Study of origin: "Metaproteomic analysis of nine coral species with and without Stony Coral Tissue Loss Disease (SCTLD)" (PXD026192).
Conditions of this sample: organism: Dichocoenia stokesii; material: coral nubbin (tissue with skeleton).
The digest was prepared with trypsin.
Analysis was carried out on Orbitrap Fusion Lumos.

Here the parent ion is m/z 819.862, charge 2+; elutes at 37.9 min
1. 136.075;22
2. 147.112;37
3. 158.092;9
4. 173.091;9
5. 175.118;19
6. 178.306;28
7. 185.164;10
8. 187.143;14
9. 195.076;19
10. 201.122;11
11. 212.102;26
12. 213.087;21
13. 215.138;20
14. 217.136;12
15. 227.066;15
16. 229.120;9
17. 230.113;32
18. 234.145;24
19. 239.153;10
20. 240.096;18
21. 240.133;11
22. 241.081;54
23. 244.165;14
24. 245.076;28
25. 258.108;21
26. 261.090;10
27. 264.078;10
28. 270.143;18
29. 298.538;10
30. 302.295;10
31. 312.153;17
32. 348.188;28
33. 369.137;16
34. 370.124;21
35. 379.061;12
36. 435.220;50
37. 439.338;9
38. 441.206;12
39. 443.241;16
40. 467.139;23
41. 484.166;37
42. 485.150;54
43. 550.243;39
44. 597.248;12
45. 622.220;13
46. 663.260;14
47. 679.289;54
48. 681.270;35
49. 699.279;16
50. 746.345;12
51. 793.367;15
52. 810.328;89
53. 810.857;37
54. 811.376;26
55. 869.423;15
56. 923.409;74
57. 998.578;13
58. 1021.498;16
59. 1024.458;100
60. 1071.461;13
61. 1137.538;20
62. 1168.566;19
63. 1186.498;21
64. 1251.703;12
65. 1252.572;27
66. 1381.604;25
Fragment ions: 147.11: y1 +K; 234.15: y2 +S; 348.19: y3 +N; 435.22: y4 +S; 550.24: y5 +D; 679.29: y6 +E; 810.33: y7 +M; 923.41: y8 +L; 1024.46: y9 +T; 1137.54: y10 +L; 1252.57: y11 +D; 1381.60: y12 +E; 258.11: b2 +QE; 240.10: b2-H2O; 241.08: b2-NH3; 369.14: b3-H2O; 370.12: b3-NH3; 484.17: b4-H2O; 485.15: b4-NH3; 597.25: b5-H2O; 699.28: b6-NH3; 811.38: b7-H2O; 1071.46: b9-H2O; 1186.50: b10-H2O; 230.11: a2; 810.86: p-H2O(2+); 187.14: internal-LT-CO; 201.12: internal-DL-CO; 215.14: internal-LT; 227.07: internal-ED-H2O; 229.12: internal-DL; 245.08: internal-ED; 261.09: internal-ME
Rank 1: QEEDLTLMEDSNSK (0.99)
Formula: C65H107N17O30S
Share of listed intensity explained: 67%
Cleavages seen: 12 of 13
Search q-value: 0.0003
Residues whose order the peaks leave open: Q1-E2